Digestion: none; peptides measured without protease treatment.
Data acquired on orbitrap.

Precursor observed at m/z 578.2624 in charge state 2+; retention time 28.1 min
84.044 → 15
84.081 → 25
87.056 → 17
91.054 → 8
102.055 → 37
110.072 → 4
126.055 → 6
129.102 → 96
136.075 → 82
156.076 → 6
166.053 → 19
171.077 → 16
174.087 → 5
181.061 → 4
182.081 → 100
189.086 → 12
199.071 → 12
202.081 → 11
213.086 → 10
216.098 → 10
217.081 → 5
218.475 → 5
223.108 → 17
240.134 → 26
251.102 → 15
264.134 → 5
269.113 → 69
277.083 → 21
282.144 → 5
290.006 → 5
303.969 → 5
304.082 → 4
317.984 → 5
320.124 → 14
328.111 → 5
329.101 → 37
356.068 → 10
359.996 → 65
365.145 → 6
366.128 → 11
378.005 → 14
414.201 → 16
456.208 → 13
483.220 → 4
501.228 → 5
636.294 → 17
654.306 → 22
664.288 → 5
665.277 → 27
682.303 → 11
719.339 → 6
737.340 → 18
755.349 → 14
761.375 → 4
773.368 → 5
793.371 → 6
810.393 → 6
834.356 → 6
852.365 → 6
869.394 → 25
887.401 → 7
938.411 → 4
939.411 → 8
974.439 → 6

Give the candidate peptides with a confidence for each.
1. ESEKPTTNSY: 0.99

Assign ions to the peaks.
84.04	imm E-H2O
84.08	imm K-NH3
87.06	imm N
102.06	a1
136.08	imm Y
174.09	internal NS-CO
182.08	y1
189.09	a2
199.07	b2-H2O
202.08	internal NS
216.10	internal TN
217.08	b2
251.10	y2-H2O
269.11	y2
328.11	b3-H2O
365.15	y3-H2O
366.13	y3-NH3
456.21	b4-H2O
501.23	internal PTTNS
654.31	b6-H2O
664.29	y6-H2O
665.28	y6-NH3
682.30	y6
755.35	b7-H2O
773.37	b7
793.37	y7-NH3
810.39	y7
869.39	b8-H2O
887.40	b8
974.44	b9